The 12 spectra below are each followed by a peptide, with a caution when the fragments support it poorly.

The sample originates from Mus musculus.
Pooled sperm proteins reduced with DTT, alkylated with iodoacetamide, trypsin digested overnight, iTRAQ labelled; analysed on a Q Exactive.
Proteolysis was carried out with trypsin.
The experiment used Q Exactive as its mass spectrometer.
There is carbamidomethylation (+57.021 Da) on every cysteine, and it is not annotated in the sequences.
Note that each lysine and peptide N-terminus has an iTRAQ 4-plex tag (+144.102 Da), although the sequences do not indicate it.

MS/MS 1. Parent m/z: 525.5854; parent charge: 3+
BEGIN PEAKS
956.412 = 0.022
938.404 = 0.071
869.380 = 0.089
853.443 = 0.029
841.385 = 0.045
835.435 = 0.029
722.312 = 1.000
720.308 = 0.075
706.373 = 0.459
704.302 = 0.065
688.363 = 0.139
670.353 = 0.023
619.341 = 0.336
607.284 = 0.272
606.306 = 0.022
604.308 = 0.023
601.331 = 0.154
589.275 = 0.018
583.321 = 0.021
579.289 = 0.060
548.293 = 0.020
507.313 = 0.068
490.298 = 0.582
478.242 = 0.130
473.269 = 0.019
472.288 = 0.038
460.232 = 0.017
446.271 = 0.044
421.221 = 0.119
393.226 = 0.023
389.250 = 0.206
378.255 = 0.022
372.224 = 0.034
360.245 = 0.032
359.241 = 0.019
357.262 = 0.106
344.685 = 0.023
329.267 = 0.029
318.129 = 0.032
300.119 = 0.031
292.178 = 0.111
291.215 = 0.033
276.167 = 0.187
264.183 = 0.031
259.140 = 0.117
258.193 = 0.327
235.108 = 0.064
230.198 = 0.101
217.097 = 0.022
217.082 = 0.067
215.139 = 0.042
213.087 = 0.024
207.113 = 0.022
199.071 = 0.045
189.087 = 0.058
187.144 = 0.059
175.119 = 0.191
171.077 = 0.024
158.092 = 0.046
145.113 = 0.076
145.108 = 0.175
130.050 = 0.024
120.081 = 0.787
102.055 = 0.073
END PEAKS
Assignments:
722.312  b5
120.081  immonium F
490.298  y4
706.373  y6
619.341  y5
607.284  b4
389.250  y3
175.119  y1
276.167  y2
145.108  tag ion
601.331  y5-H2O
688.363  y6-H2O
478.242  b3
421.221  b2
259.140  y2-NH3
292.178  b1
869.380  b6
102.055  immonium E
938.404  b7-H2O
217.082  int SE
704.302  b5-H2O
235.108  int FS
579.289  a4
187.144  int TL-CO
189.087  int SE-CO
158.092  y1-NH3
841.385  a6
199.071  int SE-H2O
215.139  int TL
472.288  y4-H2O
372.224  y3-NH3
318.129  int SET
300.119  int SET-H2O
264.183  a1
853.443  y7
835.435  y7-H2O
393.226  a2
344.685  y6-H2O 2+
217.097  int FS-H2O
207.113  int FS-CO
956.412  b7
473.269  y4-NH3
589.275  b4-H2O
460.232  b3-H2O
Proposed peptide: FEGEDFSETLTR
Est. probability: 0.99
Modifications: only the fixed ones; Chemical formula: C66[13C]3H103N16[15N]O25; Intensity explained: 85%; Measured neutral mass: 1573.734 Da; Peptide ends: one end was not made by the enzyme

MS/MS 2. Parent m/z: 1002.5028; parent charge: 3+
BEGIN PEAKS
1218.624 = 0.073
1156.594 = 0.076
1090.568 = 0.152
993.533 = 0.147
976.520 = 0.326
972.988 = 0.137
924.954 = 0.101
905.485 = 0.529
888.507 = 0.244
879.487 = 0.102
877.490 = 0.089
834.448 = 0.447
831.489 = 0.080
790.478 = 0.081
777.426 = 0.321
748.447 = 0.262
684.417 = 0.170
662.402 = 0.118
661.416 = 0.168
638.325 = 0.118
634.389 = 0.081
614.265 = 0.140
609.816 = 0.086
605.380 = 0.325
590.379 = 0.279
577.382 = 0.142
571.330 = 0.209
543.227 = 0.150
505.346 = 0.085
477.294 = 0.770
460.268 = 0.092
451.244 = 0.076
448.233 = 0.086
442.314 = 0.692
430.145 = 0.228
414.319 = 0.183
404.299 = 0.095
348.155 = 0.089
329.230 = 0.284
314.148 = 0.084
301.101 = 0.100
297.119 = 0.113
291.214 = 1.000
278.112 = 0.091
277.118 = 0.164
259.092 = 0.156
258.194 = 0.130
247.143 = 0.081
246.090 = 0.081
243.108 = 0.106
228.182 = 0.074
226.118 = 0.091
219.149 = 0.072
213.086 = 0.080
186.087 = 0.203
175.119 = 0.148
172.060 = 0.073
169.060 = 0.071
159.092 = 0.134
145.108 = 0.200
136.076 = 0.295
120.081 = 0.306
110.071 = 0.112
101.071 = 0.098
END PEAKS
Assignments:
291.214  y1
477.294  y2
442.314  b3
905.485  b8
834.448  b7
976.520  b9
605.380  b4
777.426  b6
120.081  immonium F
136.076  immonium Y
329.230  b2
590.379  y3
748.447  y5
186.087  int AN
145.108  tag ion
414.319  a3
661.416  y4
277.118  int FE
1090.568  b10
993.533  y7
577.382  a4
159.092  immonium W
258.194  b1
662.402  b5
243.108  int NQ
879.487  y6
101.071  immonium Q
460.268  y2-NH3
278.112  int YN
348.155  int FEA
877.490  a8
314.148  int ANQ
247.143  int VF
246.090  int NM
1156.594  y8
1218.624  b11
219.149  int VF-CO
Proposed peptide: LALYGDGAANQGQVFEAYNMSALWK
Est. probability: 0.99
Modifications: only the fixed ones; Chemical formula: C131[13C]6H205N33[15N]2O39S; Intensity explained: 73%; Measured neutral mass: 3004.487 Da; Peptide ends: one end was not made by the enzyme

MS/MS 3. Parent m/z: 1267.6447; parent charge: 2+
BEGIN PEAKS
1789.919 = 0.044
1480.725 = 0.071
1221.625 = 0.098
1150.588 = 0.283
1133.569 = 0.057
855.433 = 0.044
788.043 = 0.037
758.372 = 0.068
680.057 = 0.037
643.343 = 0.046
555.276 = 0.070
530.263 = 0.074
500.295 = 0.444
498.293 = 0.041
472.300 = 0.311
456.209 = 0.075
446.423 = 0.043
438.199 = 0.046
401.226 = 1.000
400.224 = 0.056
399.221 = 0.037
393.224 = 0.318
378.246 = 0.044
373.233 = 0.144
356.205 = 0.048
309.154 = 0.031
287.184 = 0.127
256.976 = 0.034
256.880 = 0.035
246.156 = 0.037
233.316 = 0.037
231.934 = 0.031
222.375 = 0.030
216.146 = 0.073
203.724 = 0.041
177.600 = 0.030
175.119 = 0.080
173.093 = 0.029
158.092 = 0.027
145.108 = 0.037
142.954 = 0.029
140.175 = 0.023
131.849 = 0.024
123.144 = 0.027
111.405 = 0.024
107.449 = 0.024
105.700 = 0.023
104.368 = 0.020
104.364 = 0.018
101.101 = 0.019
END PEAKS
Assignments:
401.226  b3
500.295  b4
393.224  y3
472.300  a4
1150.588  y10
373.233  a3
287.184  b2
1221.625  y11
175.119  y1
456.209  int PAGTE
530.263  int PPTAY
216.146  b1
1480.725  y13
555.276  int PAGTEV
1133.569  y10-NH3
643.343  int PPTAYI
855.433  y7
145.108  tag ion
246.156  y2
173.093  int TA
158.092  y1-NH3
Proposed peptide: AANVPAGTEVVCAPPTAYIDFAR
Est. probability: 0.99
Modifications: only the fixed ones; Chemical formula: C110[13C]3H176N29[15N]O34S; Intensity explained: 77%; Measured neutral mass: 2533.275 Da; Peptide ends: one end was not made by the enzyme

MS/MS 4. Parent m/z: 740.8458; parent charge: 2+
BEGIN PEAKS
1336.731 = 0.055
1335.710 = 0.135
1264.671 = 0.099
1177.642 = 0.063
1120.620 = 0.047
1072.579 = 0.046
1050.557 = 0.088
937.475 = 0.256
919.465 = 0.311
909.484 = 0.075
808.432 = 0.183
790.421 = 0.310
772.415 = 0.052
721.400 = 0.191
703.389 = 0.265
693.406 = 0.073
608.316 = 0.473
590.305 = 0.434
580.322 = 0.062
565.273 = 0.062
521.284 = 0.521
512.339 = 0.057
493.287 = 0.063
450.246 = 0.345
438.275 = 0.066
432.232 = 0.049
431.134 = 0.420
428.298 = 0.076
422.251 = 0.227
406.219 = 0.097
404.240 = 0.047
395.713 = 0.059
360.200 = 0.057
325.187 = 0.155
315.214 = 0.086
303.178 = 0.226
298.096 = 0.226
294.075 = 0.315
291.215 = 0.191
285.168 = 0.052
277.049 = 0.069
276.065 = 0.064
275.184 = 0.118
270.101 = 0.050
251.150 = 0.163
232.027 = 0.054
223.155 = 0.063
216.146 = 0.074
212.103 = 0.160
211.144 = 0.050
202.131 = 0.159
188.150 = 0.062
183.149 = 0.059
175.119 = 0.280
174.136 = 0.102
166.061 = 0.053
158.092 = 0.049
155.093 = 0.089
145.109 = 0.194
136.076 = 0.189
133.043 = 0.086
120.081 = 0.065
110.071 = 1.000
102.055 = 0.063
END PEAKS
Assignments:
110.071  immonium H
521.284  b4
608.316  b5
590.305  b5-H2O
431.134  y3
450.246  b3
294.075  y2
919.465  b8-H2O
790.421  b7-H2O
703.389  b6-H2O
937.475  b8
422.251  a3
303.178  b2
298.096  int HC
145.109  tag ion
721.400  b6
808.432  b7
251.150  int LH
202.131  b1
275.184  a2
174.136  a1
1050.557  b9
133.043  immonium C(cam)
909.484  a8
693.406  a6
120.081  immonium F
276.065  y2-H2O
223.155  int LH-CO
102.055  immonium E
493.287  a4
580.322  a5
285.168  b2-H2O
270.101  int HC-CO
432.232  b3-H2O
Proposed peptide: GTFASLSELHCD
Est. probability: 0.99
Modifications: only the fixed ones; Chemical formula: C60[13C]3H97N16[15N]O22S; Intensity explained: 73%; Measured neutral mass: 1479.677 Da; Peptide ends: one end was not made by the enzyme

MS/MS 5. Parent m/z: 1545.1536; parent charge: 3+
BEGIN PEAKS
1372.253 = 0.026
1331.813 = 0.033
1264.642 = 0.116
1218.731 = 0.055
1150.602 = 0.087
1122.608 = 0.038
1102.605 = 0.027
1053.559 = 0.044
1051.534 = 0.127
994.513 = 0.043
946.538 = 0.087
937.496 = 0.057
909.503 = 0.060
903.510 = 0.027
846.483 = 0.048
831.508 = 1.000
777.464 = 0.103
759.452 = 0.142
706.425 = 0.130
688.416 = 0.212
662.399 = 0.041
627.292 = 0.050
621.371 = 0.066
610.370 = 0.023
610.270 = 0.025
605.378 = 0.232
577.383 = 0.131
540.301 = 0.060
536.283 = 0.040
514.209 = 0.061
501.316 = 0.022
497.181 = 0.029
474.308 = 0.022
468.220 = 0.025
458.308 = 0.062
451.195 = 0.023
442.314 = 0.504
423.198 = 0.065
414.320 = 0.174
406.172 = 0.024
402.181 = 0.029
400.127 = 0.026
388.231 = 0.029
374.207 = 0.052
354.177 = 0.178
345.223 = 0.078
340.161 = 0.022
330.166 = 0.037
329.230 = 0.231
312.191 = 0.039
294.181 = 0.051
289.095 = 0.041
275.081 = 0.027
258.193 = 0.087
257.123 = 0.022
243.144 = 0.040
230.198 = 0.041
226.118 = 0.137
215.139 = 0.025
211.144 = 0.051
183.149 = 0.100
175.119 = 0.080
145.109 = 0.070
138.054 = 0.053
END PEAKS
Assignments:
831.508  y7
442.314  b3
605.378  b4
329.230  b2
688.416  b5-H2O
354.177  int PQQ
414.320  a3
759.452  b6-H2O
226.118  int PQ
577.383  a4
706.425  b5
1051.534  b9
1264.642  b11
777.464  b6
183.149  int LP-CO
1150.602  b10
258.193  b1
946.538  y8
175.119  y1
345.223  y3
145.109  tag ion
621.371  y5
458.308  y4
514.209  int PQQC
909.503  a7
540.301  int PITLD
937.496  b7
1218.731  y9
374.207  int PLY
294.181  int PIT-H2O
211.144  int LP
627.292  int PQQCL
994.513  b8
230.198  a1
289.095  int QC
312.191  int PIT
1122.608  a10
330.166  int TLD
1331.813  y10
388.231  int KD
402.181  int QCL
275.081  int CGG
215.139  int IT
468.220  int NPQQ
340.161  int NPQ
257.123  int QQ
501.316  int LKD
Proposed peptide: LALYTACGGVNPQQCLPITLDVGTENEELLKDPLYIGLR selected as M+1
Est. probability: 0.55
Next best: LALYTACGGVNPQQCLPITLDVGTEN(+0.98)EELLKDPLYIGLR (confidence 0.30); something else (confidence 0.15)
Measured neutral mass: 4632.439 Da (M+1 peak)

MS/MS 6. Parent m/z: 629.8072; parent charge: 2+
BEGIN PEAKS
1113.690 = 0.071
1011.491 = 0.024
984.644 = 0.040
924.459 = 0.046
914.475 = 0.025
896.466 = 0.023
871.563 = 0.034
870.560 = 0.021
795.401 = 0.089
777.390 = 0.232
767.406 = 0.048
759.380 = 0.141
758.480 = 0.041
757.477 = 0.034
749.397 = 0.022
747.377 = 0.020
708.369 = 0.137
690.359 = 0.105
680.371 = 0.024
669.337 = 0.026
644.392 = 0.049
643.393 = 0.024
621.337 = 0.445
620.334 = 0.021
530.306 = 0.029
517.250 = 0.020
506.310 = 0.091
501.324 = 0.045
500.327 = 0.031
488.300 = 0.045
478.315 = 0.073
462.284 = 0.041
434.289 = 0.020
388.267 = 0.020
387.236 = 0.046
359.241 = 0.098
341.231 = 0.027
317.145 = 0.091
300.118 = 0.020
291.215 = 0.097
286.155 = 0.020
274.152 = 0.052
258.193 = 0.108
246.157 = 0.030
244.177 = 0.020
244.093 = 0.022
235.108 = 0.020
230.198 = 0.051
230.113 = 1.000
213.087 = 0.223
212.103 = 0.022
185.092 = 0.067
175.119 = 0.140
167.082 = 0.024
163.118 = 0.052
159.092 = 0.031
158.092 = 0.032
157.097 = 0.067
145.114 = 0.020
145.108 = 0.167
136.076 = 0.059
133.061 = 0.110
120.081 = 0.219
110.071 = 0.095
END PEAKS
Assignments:
230.113  y2
621.337  b4
777.390  b6-H2O
213.087  y2-NH3
120.081  immonium F
145.108  tag ion
708.369  b5
133.061  y1
258.193  b1
690.359  b5-H2O
359.241  b2
317.145  y3
506.310  b3
795.401  b6
478.315  a3
157.097  int SP-CO
185.092  int SP
230.198  a1
767.406  a6
924.459  b7-H2O
488.300  b3-H2O
341.231  b2-H2O
1011.491  b8-H2O
680.371  a5
167.082  int SP-H2O
212.103  y2-H2O
235.108  int SF
300.118  y3-NH3
Proposed peptide: LTFDSSFSPN
Est. probability: 0.99
Modifications: only the fixed ones; Chemical formula: C54[13C]3H83N12[15N]O19; Intensity explained: 71%; Measured neutral mass: 1257.600 Da; Peptide ends: one end was not made by the enzyme

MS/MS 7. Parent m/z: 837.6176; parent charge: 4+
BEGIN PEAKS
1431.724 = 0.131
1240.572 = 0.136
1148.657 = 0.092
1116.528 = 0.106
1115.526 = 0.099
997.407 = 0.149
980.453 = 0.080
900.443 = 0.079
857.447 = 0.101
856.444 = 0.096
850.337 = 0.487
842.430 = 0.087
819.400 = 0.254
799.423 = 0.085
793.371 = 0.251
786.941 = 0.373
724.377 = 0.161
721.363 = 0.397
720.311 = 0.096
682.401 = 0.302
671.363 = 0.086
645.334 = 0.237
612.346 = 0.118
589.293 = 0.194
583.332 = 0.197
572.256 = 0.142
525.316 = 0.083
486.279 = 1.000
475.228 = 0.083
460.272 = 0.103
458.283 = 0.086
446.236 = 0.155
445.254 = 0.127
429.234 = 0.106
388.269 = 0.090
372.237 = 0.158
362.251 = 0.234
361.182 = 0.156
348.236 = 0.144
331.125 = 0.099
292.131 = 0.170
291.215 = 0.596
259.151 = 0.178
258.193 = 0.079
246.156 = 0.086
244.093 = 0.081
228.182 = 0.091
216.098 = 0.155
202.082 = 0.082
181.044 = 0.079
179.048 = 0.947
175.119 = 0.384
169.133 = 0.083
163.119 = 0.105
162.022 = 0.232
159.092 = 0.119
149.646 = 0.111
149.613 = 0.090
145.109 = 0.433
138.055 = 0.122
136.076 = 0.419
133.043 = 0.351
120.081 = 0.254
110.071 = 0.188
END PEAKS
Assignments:
850.337  b6
145.109  tag ion
136.076  immonium Y
721.363  y6
175.119  y1
133.043  immonium C(cam)
120.081  immonium F
361.182  y6 2+
446.236  b3
997.407  b7
1240.572  y10
445.254  int N(+0.98)GK
246.156  y2
980.453  y8
Proposed peptide: SVDECDFVEYCN(+0.98)GKDPYCVPNTYAR
Est. probability: 0.90
Modifications: deamidation on N12; Chemical formula: C138[13C]6H211N35[15N]2O49S3; Intensity explained: 29%; Measured neutral mass: 3346.441 Da

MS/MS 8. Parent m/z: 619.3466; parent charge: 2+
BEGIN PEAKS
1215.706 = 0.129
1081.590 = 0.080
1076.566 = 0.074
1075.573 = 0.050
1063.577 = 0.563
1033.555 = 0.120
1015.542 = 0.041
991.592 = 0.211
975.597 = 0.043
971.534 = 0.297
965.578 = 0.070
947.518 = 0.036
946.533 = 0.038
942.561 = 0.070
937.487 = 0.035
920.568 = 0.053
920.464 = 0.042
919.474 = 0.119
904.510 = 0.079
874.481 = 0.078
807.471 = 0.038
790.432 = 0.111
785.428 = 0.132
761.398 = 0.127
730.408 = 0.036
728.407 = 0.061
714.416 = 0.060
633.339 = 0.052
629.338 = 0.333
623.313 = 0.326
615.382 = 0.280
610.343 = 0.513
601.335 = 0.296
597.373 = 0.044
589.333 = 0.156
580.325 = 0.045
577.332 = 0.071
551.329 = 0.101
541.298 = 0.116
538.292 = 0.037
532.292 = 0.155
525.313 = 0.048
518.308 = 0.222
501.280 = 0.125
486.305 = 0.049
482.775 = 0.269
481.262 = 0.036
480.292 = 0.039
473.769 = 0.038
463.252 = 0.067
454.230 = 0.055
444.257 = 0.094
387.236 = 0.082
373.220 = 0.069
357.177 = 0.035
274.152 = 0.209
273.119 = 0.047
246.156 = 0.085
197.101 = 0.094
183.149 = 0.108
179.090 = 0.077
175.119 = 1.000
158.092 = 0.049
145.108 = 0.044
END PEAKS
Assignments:
175.119  y1
1063.577  b8
610.343  precursor-H2O 2+
623.313  b4
615.382  y5
482.775  y8 2+
274.152  b1
246.156  a1
387.236  b2
463.252  int IVD(+21.98)L
486.305  b3
158.092  y1-NH3
273.119  y2-NH3
597.373  y5-H2O
145.108  tag ion
473.769  y8-H2O 2+
946.533  y8-H2O
947.518  y8-NH3
Proposed peptide: EIVDLVLDR with a sodium ion in place of a proton (+21.982 Da) (unlocalised)
Est. probability: 0.90
Measured neutral mass: 1236.679 Da

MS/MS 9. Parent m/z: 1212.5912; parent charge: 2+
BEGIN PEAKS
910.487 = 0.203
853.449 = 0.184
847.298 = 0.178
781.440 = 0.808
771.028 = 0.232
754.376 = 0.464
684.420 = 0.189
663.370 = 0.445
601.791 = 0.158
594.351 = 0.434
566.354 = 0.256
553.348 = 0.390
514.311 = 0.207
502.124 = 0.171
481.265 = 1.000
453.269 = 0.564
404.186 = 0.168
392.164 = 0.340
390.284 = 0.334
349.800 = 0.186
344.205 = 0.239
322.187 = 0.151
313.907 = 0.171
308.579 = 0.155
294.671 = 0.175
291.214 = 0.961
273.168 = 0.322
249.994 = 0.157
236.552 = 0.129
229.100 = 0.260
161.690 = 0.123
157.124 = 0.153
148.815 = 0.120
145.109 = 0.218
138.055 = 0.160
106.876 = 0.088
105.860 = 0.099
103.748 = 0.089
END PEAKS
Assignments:
481.265  b3
291.214  y1
781.440  y5
453.269  a3
754.376  b5
594.351  b4
553.348  y3
392.164  int PMY
390.284  y2
273.168  b1
229.100  int PM
566.354  a4
344.205  b2
145.109  tag ion
910.487  y6
853.449  b6
322.187  int AHL
Proposed peptide: QAHLCVLASNCDEPMYVK selected as M+1
Est. probability: 0.98
Modifications: only the fixed ones; Chemical formula: C98[13C]6H167N27[15N]2O31S3; Intensity explained: 67%; Measured neutral mass: 2423.168 Da (M+1 peak)

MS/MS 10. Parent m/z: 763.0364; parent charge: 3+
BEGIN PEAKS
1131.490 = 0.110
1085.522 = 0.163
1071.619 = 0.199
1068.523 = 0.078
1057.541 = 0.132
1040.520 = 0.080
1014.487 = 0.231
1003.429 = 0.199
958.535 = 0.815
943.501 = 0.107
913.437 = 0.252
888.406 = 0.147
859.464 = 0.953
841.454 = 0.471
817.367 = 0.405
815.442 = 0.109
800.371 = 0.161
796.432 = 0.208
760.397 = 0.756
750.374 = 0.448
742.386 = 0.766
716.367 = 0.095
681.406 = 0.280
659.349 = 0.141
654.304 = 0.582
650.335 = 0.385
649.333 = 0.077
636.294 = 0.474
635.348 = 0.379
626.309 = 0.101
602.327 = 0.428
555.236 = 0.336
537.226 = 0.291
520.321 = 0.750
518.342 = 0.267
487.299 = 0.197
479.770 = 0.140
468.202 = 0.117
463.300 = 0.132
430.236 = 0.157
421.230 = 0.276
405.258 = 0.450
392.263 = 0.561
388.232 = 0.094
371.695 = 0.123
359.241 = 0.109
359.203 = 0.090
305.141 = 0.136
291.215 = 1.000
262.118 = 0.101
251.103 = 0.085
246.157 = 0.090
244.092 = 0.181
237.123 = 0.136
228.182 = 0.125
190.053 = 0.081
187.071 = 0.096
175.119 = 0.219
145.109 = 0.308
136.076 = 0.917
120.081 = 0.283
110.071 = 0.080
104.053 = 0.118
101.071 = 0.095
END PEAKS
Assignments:
291.215  y1
136.076  immonium Y
654.304  b4
636.294  b4-H2O
405.258  y2
817.367  b5
555.236  b3
145.109  tag ion
537.226  b3-H2O
120.081  immonium F
681.406  y4
518.342  y3
796.432  y5
1003.429  b7
888.406  b6
305.141  b1
1057.541  y7
468.202  b2
1131.490  b8
943.501  y6
626.309  a4
101.071  immonium Q
388.232  y2-NH3
1040.520  y7-NH3
Proposed peptide: CYSVYADQVNFDYLNK
Est. probability: 0.99
Modifications: only the fixed ones; Chemical formula: C98[13C]6H151N23[15N]2O31S; Intensity explained: 40%; Measured neutral mass: 2286.087 Da; Peptide ends: one end was not made by the enzyme

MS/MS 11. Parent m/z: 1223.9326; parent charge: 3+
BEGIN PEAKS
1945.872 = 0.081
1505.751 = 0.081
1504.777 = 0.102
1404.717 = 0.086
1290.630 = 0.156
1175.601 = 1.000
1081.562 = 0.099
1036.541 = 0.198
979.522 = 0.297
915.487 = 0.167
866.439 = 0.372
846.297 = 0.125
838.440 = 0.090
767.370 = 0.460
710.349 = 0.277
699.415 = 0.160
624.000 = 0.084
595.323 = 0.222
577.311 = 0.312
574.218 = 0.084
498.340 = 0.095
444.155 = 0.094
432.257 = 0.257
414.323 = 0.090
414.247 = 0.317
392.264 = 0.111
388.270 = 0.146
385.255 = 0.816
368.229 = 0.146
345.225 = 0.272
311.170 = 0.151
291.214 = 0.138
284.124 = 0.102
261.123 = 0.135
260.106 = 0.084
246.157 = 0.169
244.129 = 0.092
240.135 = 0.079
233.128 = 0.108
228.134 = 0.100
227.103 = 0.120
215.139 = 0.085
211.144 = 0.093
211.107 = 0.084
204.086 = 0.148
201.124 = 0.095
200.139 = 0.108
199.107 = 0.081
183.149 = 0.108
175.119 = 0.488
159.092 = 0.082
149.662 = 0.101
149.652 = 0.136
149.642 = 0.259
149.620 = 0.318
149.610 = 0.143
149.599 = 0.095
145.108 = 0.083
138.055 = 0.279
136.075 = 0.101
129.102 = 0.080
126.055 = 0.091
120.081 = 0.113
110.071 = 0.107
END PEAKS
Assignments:
1175.601  y10
385.255  y3
175.119  y1
767.370  b6
866.439  b7
414.247  b3-H2O
577.311  b4-H2O
979.522  b8
710.349  b5
345.225  b2
432.257  b3
595.323  b4
1036.541  b9
246.157  b1
915.487  y8
699.415  y6
1290.630  y11
368.229  y3-NH3
261.123  int PY
227.103  int PE
183.149  int IP-CO
200.139  int IN-CO
233.128  int PY-CO
1504.777  y13
284.124  int GPE
136.075  immonium Y
228.134  int IN
498.340  y4
201.124  int SI
444.155  int GPEC
211.144  int IP
838.440  a7
215.139  int LT
145.108  tag ion
199.107  int PE-CO
Proposed peptide: TVSYN(+0.98)GVLGPECGTEDINLTLDPYSENSIPLR selected as M+1
Est. probability: 0.90
Modifications: deamidation on N5; Chemical formula: C156[13C]3H250N39[15N]O57S; Intensity explained: 69%; Measured neutral mass: 3668.776 Da (M+1 peak)

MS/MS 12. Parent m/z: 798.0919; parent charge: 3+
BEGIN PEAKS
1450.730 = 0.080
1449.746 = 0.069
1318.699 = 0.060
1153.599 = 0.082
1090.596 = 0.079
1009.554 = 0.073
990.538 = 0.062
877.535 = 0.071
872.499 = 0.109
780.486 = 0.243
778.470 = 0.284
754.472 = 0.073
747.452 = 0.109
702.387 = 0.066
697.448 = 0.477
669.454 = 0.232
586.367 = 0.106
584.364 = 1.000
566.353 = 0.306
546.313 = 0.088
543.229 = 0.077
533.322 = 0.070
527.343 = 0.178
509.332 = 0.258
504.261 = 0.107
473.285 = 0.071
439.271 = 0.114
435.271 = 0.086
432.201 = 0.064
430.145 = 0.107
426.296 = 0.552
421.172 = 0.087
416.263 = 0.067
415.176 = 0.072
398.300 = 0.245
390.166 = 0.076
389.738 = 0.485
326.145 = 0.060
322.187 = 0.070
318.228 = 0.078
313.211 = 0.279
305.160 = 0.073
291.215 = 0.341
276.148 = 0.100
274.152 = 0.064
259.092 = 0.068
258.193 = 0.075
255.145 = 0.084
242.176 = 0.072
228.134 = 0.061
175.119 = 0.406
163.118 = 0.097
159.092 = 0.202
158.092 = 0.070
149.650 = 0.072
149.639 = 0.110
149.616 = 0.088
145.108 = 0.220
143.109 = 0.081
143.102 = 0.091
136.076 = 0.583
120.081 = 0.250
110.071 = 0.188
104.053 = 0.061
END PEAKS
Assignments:
136.076  immonium Y
389.738  b4 2+
175.119  y1
778.470  b4
120.081  immonium F
145.108  tag ion
439.271  b5 2+
747.452  y6
546.313  b7-H2O 2+
435.271  y3
1153.599  y9
305.160  y2-NH3
877.535  b5
322.187  y2
158.092  y1-NH3
990.538  y8
104.053  immonium M
Proposed peptide: KFVDVMTEYNEAQILFR selected as M+1
Est. probability: 0.99
Modifications: only the fixed ones; Chemical formula: C104[13C]6H171N25[15N]2O30S; Intensity explained: 30%; Measured neutral mass: 2391.254 Da (M+1 peak)